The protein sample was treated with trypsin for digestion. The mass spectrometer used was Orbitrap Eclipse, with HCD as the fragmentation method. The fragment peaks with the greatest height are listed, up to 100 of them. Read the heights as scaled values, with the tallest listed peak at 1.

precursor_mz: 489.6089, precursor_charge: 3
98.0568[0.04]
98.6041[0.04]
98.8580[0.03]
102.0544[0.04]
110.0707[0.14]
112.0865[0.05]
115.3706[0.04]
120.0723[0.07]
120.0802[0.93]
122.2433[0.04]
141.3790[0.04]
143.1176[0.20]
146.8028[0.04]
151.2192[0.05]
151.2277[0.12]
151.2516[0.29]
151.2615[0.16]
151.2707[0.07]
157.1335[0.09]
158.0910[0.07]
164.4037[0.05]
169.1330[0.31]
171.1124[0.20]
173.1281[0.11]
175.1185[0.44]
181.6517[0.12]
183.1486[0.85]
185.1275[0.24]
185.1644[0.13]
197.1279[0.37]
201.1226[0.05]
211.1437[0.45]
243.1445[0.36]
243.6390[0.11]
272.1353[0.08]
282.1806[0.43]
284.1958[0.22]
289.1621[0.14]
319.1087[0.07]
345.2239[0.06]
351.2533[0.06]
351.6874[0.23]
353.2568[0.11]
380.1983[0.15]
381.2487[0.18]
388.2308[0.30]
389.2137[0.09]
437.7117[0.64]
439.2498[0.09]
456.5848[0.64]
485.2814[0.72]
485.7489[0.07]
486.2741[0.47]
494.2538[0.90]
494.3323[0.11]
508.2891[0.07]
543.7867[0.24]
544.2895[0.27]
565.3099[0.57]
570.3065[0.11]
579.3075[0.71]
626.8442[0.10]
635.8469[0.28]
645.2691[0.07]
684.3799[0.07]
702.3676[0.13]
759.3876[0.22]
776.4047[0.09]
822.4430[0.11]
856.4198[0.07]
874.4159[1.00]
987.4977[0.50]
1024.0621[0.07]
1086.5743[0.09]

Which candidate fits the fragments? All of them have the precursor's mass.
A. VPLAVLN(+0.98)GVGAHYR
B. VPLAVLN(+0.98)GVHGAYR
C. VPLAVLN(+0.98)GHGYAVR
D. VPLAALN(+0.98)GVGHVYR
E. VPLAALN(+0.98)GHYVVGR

It's C: VPLAVLN(+0.98)GHGYAVR.

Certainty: 0.99
Annotated peaks: imm H 110.0707 | imm R-NH3 112.0865 | int AV-CO 143.1176 | int LA-CO 157.1335 | y1-NH3 158.0910 | a2 169.1330 | int AV 171.1124 | y1 175.1185 | int PL-CO 183.1486 | int LA 185.1275 | b2 197.1279 | int PL 211.1437 | int PLA 282.1806 | int LAV 284.1958 | y3 345.2239 | y6++ 351.6874 | a4 353.2568 | y7++ 380.1983 | b4 381.2487 | y8++ 437.7117 | y13+++ 456.5848 | y9++ 494.2538 | int PLAVL 494.3323 | y4 508.2891 | y10++ 543.7867 | y10++ iso1 544.2895 | y5 565.3099 | y11++ 579.3075 | y12++ 635.8469 | y13++ 684.3799 | y6 702.3676 | y7 759.3876 | y8 874.4159 | y9 987.4977 | y10 1086.5743